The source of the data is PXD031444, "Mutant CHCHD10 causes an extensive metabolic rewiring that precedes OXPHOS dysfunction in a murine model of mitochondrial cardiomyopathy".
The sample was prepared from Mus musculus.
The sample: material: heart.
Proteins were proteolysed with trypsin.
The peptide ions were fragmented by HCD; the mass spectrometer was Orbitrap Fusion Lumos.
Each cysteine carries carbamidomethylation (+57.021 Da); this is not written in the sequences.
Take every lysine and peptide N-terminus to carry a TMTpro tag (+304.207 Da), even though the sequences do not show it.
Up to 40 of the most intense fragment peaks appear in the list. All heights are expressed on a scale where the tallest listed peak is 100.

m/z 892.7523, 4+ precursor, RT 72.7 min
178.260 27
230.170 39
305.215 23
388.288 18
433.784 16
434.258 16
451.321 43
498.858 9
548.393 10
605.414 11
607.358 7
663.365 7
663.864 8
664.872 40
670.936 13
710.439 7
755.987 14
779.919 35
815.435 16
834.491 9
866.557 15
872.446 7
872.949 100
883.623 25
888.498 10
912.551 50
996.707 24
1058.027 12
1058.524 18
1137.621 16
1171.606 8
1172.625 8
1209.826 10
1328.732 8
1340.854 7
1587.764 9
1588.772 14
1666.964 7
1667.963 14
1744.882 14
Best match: EKPSYDTEADPSEGLMNVLKK
Match confidence: 99%
Elemental formula: C133[13C]28H263N29[15N]8O49S | Error: +4.3 ppm | Cleavages seen: 15 of 20 | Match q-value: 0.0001 | Taxon: Mus musculus
Interpreted peaks: 451.321: y1; 883.623: y2; 996.707: y3; 498.858: y3²⁺; 548.393: y4²⁺; 1209.826: y5; 605.414: y5²⁺; 1340.854: y6; 670.936: y6²⁺; 755.987: y8²⁺; 912.551: y11²⁺; 434.258: b1; 866.557: b2; 433.784: b2²⁺; 607.358: b5²⁺; 1328.732: b6; 664.872: b6²⁺; 779.919: b8²⁺; 815.435: b9²⁺; 1744.882: b10; 872.949: b10²⁺; 1058.027: b14²⁺; 888.498: p-NH3⁴⁺; 305.215: whole tag; 1058.524: b14²⁺ M+1